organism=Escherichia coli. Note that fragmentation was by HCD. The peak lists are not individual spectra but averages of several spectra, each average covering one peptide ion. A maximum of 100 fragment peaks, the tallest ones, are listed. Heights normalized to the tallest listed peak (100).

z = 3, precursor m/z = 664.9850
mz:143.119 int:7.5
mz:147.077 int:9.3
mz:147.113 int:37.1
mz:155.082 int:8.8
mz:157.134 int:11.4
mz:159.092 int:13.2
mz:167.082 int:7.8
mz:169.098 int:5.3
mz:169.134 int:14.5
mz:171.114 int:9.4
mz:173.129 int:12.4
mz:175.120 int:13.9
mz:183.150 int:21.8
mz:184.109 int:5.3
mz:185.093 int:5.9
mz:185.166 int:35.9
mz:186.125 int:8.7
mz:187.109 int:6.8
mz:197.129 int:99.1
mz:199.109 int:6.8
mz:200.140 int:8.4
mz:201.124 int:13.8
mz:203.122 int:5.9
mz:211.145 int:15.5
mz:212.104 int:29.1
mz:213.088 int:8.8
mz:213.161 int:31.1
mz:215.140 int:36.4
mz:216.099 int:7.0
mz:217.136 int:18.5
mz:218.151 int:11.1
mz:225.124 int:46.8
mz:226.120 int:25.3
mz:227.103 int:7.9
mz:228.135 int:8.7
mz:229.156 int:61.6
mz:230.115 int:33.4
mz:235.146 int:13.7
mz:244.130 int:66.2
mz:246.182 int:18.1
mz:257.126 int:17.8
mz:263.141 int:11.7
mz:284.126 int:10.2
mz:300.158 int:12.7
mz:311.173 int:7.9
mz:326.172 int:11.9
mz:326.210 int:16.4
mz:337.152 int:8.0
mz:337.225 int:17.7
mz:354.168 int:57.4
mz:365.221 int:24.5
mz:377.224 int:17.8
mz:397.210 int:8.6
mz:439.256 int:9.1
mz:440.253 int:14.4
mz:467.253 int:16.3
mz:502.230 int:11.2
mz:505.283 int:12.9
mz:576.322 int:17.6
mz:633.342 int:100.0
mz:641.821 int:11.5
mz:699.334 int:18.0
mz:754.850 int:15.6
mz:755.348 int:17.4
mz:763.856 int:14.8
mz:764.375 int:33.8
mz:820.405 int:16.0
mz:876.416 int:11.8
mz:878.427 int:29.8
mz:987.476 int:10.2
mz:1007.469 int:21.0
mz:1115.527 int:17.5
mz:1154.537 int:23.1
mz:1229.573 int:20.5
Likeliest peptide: E[Glu->pyro-Glu]IELEDKFENMGAQMVK, probability 0.99
Chemical formula: C86H137N21O29S2
Matched intensity: 54%
Bond coverage: 15 of 16
From protein: Chaperonin GroEL (groEL, P0A6F5)
Location: 59-75
Organism: Escherichia coli
Peak assignments: 633.342: y6; 197.129: a2; 244.130: int DK; 229.156: y2-NH3; 354.168: b3; 225.124: b2; 147.113: y1; 878.427: y8; 1154.537: y10; 1007.469: y9; 1229.573: b10; 246.182: y2; 699.334: y12(2+); 377.224: y3; 257.126: int GAQ; 576.322: y5; 1115.527: b9; 755.348: y13-NH3(2+); 467.253: b4; 820.405: y14(2+); 754.850: y13-H2O(2+); 763.856: y13(2+); 505.283: y4; 326.172: a3; 641.821: y11(2+); 439.256: a4